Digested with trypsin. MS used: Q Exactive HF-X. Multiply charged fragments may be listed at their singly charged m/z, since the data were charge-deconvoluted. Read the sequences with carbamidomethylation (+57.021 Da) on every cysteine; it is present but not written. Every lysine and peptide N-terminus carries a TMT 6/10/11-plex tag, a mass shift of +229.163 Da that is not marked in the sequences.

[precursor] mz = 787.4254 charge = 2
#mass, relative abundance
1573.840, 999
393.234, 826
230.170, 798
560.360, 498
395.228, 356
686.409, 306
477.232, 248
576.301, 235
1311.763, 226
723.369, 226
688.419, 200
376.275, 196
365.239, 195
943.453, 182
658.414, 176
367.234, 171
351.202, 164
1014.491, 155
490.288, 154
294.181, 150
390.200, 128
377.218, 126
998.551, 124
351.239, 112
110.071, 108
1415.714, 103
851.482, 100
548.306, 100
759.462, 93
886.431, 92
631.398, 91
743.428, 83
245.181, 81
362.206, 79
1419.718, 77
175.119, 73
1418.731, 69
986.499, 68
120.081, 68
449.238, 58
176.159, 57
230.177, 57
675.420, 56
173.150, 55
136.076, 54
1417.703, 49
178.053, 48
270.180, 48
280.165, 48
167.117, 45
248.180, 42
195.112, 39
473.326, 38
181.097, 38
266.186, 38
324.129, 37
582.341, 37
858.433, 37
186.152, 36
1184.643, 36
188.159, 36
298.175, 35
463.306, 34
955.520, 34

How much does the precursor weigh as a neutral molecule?
1572.836 Da, found by subtracting 1.00728 from the m/z and multiplying the difference by 2.

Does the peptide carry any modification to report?
No modifications to list.

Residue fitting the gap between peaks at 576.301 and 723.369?
A difference of 147.068 is observed; it matches phenylalanine (F), residue mass 147.068.

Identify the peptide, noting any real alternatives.
CSVFYGAPSK, very high, 99%

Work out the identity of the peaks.
Imm-F (120.081); Imm-Y (136.076); cleaved tag (230.170); a(1) (362.206); y(1) (376.275); b(1) (390.200); a(2) (449.238); y(2) (463.306); b(2) (477.232); a(3) (548.306); y(3) (560.360); b(3) (576.301); y(4) (631.398); y(5) (688.419); b(4) (723.369); y(6) (851.482); a(5) (858.433); b(5) (886.431); b(6) (943.453); a(7) (986.499); y(7) (998.551); b(7) (1014.491); y(9) (1184.643); precursor (1573.840)

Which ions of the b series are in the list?
b1, b2, b3, b4, b5, b6 and b7.